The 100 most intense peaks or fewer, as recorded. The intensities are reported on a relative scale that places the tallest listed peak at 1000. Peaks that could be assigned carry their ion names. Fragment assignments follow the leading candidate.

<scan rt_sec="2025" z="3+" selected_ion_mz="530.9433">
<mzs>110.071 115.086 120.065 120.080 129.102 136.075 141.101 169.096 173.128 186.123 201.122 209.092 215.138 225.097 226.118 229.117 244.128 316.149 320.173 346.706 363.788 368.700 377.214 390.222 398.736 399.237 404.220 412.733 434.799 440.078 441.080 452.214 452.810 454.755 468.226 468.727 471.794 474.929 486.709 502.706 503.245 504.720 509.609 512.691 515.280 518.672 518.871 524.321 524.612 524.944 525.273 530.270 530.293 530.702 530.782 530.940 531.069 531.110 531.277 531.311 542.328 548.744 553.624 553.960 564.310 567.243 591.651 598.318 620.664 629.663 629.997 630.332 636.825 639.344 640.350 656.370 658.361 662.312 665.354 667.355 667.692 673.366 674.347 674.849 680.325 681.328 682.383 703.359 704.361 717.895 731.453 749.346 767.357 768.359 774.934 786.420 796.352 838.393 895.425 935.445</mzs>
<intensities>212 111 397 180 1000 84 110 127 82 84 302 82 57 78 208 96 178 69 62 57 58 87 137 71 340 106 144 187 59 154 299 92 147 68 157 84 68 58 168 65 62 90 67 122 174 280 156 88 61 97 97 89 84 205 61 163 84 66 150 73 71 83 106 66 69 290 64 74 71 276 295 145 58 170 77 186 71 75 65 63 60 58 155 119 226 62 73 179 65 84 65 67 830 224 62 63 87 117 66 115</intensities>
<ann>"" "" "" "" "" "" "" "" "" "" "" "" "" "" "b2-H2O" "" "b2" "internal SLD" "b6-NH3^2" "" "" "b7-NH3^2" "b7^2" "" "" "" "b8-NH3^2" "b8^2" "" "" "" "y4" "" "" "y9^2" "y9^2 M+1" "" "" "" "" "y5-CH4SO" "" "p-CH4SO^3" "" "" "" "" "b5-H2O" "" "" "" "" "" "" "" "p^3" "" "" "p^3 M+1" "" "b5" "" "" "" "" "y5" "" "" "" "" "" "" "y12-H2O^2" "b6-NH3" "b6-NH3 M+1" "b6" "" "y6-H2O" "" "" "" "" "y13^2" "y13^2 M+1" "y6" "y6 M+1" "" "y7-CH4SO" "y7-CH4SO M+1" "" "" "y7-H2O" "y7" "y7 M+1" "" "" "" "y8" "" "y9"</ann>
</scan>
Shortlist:
* DKGKINPASLDKAM[Oxidation]S (99%)
Modified residues: oxidation on M14
Calculated monoisotopic mass: 1589.8083 Da
Backbone bonds with an ion: 8 of 14
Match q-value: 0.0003
Protein match: Scavenger receptor cysteine-rich type 1 protein M130 (CD163, Q86VB7)
Neutral mass: 1589.808 Da
Stretches of unproven order: D1-K2, G3-I5, K12-S15

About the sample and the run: The material is from Homo sapiens. Sample details: material: tumor tissue; clinical group: clear cell renal cell carcinoma; extract: HLA class II peptides (Tü39 and L243 immunoprecipitation). Protease digestion: not performed. For these measurements the instrument was LTQ Orbitrap and fragmentation was done by HCD.